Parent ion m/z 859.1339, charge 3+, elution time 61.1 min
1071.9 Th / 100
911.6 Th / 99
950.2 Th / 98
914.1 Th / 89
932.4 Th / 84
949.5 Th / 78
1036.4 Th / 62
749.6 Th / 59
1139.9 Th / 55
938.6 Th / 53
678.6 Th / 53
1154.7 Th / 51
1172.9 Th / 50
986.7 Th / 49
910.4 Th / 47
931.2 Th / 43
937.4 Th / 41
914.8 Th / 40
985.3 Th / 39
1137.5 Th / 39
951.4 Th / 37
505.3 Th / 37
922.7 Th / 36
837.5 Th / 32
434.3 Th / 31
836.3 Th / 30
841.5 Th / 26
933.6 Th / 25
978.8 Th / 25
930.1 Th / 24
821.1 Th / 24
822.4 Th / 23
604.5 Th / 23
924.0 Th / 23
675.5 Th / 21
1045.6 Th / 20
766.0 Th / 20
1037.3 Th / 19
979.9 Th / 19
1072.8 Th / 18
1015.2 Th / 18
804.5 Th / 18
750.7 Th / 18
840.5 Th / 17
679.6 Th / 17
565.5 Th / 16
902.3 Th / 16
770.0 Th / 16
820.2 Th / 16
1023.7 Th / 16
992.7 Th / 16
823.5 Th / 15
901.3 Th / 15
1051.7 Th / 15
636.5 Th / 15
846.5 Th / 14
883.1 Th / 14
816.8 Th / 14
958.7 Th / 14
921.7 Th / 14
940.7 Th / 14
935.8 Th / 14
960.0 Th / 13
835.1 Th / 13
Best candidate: ALLPVLAAPSPSGDQLLQEAVAMAGR
Chance of being right: 99%
Close rivals: nothing close
PTMs: none | Molecular formula: C113H191N31O35S | Calculated monoisotopic mass: 2574.3840 Da | Precursor mass error: -1.6 ppm | Cleavages seen: 14 of 25 | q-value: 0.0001 | Protein's organism: Chlamydomonas reinhardtii
Annotation:
1071.9 Th / 100 "b22++"
911.6 Th / 99 "?"
950.2 Th / 98 "?"
914.1 Th / 89 "y18++"
932.4 Th / 84 "y9"
949.5 Th / 78 "y19++"
1036.4 Th / 62 "b21++"
749.6 Th / 59 "b8"
1139.9 Th / 55 "y23++"
938.6 Th / 53 "?"
678.6 Th / 53 "b7"
1154.7 Th / 51 "?"
1172.9 Th / 50 "b24++"
986.7 Th / 49 "b20++"
910.4 Th / 47 "?"
931.2 Th / 43 "?"
937.4 Th / 41 "?"
914.8 Th / 40 "?"
985.3 Th / 39 "y20++"
1137.5 Th / 39 "b23++"
951.4 Th / 37 "?"
505.3 Th / 37 "y5"
922.7 Th / 36 "?"
837.5 Th / 32 "?"
434.3 Th / 31 "y4"
836.3 Th / 30 "?"
841.5 Th / 26 "?"
933.6 Th / 25 "?"
978.8 Th / 25 "?"
930.1 Th / 24 "?"
821.1 Th / 24 "?"
822.4 Th / 23 "y16++ or b17++"
604.5 Th / 23 "y6"
924.0 Th / 23 "?"
675.5 Th / 21 "y7"
1045.6 Th / 20 "y10"
766.0 Th / 20 "b16++"
1037.3 Th / 19 "?"
979.9 Th / 19 "?"
1072.8 Th / 18 "?"
1015.2 Th / 18 "?"
804.5 Th / 18 "y8"
750.7 Th / 18 "b8 13C"
840.5 Th / 17 "?"
679.6 Th / 17 "b7 13C"
565.5 Th / 16 "?"
902.3 Th / 16 "?"
770.0 Th / 16 "?"
820.2 Th / 16 "?"
1023.7 Th / 16 "?"
992.7 Th / 16 "?"
823.5 Th / 15 "?"
901.3 Th / 15 "?"
1051.7 Th / 15 "?"
636.5 Th / 15 "b14-H2O++"
846.5 Th / 14 "b9"
883.1 Th / 14 "?"
816.8 Th / 14 "?"
958.7 Th / 14 "?"
921.7 Th / 14 "?"
940.7 Th / 14 "?"
935.8 Th / 14 "?"
960.0 Th / 13 "?"
835.1 Th / 13 "?"

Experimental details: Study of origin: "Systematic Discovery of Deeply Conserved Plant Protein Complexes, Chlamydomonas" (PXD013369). The material is from Chlamydomonas reinhardtii. Digestion was done with trypsin. Ion dissociation was performed by CID. Expect fragment mass errors of up to 0.5 m/z.